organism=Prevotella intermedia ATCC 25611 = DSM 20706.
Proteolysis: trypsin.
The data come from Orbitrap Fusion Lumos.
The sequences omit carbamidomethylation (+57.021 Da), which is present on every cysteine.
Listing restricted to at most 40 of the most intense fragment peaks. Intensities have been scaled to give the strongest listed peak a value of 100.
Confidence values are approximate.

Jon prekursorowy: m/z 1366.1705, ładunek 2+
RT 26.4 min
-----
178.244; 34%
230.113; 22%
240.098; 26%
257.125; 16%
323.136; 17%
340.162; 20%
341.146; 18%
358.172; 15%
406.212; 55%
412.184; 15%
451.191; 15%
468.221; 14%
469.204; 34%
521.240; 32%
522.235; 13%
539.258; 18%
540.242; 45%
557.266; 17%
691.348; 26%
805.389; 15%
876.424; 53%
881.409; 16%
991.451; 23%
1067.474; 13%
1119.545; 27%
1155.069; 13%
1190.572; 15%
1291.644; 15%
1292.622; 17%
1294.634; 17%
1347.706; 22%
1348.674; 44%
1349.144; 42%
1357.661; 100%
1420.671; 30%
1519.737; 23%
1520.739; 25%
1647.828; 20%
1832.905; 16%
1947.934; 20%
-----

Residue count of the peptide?
The peptide has 25 residues.

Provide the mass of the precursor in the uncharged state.
2730.326 Da, the result of (m/z minus 1.00728) times 2.

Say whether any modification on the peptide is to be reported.
No.

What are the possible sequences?
QQTQAQVDNAKVETAKDANGLDCVK, probability 99%

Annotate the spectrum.
406.21 = y3; 521.24 = y4; 691.35 = y6; 805.39 = y7; 876.42 = y8; 991.45 = y9; 1119.55 = y10; 1190.57 = y11; 1291.64 = y12; 1420.67 = y13; 1519.74 = y14; 1647.83 = y15; 1832.91 = y17; 1947.93 = y18; 257.13 = b2; 358.17 = b3; 557.27 = b5; 240.10 = b2-NH3; 340.16 = b3-H2O; 341.15 = b3-NH3; 468.22 = b4-H2O; 469.20 = b4-NH3; 539.26 = b5-H2O; 540.24 = b5-NH3; 881.41 = b8-H2O; 1067.47 = b10-NH3; 1294.63 = b12-NH3; 1155.07 = b22-NH3(2+); 1357.66 = p-NH3(2+); 230.11 = QT internal; 1520.74 = y14+i

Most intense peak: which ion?
The m/z 1357.661 peak is p-NH3(2+), meaning the whole peptide after loss of ammonia.

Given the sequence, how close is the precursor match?
The error is +0.8 ppm relative to the theoretical m/z of 1366.1694.

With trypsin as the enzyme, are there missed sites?
Yes: after K11 and K16 (2 in all).

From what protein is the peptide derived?
OmpA-like domain-containing protein (CTM50_02690, A0A2D3NAQ1), residues 80 to 104; the same sequence is also encoded elsewhere (other genes: 10).